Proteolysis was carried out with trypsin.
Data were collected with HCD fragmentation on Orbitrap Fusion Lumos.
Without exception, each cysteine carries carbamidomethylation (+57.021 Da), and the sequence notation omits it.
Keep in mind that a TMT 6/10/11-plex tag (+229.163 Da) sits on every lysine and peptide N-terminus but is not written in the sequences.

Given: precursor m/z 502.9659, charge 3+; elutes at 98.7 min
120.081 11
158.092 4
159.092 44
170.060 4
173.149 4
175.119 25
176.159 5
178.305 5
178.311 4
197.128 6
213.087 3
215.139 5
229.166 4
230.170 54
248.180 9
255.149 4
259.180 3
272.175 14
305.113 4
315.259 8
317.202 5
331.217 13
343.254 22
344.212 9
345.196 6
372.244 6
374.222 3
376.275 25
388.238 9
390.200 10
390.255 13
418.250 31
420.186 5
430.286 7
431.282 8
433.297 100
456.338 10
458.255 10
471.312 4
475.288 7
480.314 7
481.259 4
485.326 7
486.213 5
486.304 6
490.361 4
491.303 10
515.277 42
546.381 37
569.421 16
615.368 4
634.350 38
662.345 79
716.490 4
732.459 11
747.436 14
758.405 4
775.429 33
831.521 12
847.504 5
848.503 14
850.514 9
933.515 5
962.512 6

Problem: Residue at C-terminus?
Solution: It is lysine (K).

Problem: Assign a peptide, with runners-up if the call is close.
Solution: NNGFIWIGK (99%)

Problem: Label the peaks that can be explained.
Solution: y1 376.275, y2 433.297, y3 546.381, y4 732.459, b1 344.212, b2 458.255, b3 515.277, b4 662.345, b5 775.429, b5-NH3 758.405, a4 634.350, a5 747.436, F immonium 120.081, W immonium 159.092, tag ion 230.170

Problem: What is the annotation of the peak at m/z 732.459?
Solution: That peak, m/z 732.459, is y4: the last 4 residues (WIGK), charge 1+.